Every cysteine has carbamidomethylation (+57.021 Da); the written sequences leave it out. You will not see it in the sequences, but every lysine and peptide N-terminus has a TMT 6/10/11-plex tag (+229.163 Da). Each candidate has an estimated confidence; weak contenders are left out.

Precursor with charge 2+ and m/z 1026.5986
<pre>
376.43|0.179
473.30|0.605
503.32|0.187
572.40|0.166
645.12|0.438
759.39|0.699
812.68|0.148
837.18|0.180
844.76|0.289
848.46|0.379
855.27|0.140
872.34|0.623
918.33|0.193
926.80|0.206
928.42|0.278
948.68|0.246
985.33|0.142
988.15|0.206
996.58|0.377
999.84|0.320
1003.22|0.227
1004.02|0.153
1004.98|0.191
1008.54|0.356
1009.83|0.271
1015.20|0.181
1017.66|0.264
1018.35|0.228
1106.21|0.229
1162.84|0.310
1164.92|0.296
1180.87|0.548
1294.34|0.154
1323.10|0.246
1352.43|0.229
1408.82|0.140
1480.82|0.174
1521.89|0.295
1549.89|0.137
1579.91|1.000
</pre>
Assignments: y1 (376.43) | y2 (473.30) | y3 (572.40) | y11 (1408.82) | y12 (1521.89) | b6 (848.46) | b12 (1480.82) | b13 (1579.91) | a3 (503.32) | parent-H2O^2 (1017.66)
Rank 1: STILGFVSNFGQVPK
Confidence: 0.99
Modified residues: only the fixed ones | Formula: C90[13C]8H156N20[15N]2O25 | Calculated monoisotopic mass: 2051.1821 Da | Precursor mass error: +0.3 ppm | Share of listed intensity explained: 29% | Bonds covered: 6 of 14 | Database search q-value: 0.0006 | Order not fixed by the main ion series: S1-I3, G5-F6, V7-Q12

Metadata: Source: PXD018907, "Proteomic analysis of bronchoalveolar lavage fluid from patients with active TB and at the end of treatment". The sample was taken from Homo sapiens. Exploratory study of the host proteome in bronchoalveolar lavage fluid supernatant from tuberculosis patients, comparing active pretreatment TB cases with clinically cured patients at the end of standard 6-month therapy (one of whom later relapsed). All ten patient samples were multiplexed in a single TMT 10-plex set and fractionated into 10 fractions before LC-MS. Experimental condition: material: bronchoalveolar lavage fluid supernatant; mixed groups: active TB pretreatment and end of treatment in one TMT set; extract: albumin and IgG depleted, C18 StageTip fractionated peptides; fraction: fraction 10. The proteins had been digested by trypsin. The fragmentation method was CID, and the measurements were made on Orbitrap Fusion Lumos. The fragment scans are low resolution (about ±0.5 m/z).